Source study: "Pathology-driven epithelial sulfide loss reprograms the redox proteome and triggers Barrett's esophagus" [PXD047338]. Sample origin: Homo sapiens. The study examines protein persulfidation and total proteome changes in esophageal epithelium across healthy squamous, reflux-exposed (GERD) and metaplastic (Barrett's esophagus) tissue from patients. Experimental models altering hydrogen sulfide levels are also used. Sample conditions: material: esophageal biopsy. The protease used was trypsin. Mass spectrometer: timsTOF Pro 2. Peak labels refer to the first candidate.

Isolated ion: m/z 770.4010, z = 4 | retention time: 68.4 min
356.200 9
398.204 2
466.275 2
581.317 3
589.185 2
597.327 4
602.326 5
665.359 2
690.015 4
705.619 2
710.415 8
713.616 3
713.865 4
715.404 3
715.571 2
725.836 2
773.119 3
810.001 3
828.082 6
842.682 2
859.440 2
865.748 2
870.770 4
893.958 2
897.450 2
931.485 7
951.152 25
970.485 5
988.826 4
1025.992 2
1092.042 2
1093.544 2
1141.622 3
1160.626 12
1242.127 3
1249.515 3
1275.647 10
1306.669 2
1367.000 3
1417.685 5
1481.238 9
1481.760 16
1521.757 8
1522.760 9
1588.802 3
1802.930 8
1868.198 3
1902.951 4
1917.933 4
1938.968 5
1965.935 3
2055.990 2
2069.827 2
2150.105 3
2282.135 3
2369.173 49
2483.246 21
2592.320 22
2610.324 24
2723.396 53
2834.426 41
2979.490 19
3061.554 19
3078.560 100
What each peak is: [(602.326, "y5"), (715.404, "y6"), (931.485, "y8"), (1160.626, "y10"), (1275.647, "y11"), (1802.930, "y16"), (970.485, "y17++"), (690.015, "y18+++"), (1092.042, "y19++"), (2282.135, "y20"), (2369.173, "y21"), (828.082, "y22+++"), (2610.324, "y23"), (870.770, "y23+++"), (2723.396, "y24"), (951.152, "y25+++"), (713.616, "y25++++"), (2979.490, "y26"), (597.327, "b5"), (710.415, "b6"), (1025.992, "y18-NH3++"), (2592.320, "y23-H2O"), (2834.426, "y25-NH3"), (1481.238, "y26-H2O++"), (1481.760, "y26-NH3++"), (893.958, "b16-NH3++"), (3078.560, "p"), (713.865, "y25++++ isotope")]
Possible sequences:
#1 VQQLQISVDQHGDNLKN(deam)TKSEIAELNR	probable, 95%
Mods: deamidation on N17; Molecular formula: C129H216N40O47; Monoisotopic mass: 3077.5742 Da; Precursor error: +0.2 ppm; Intensity explained: 75%; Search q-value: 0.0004; Organism: Homo sapiens; Observed mass: 3077.575 Da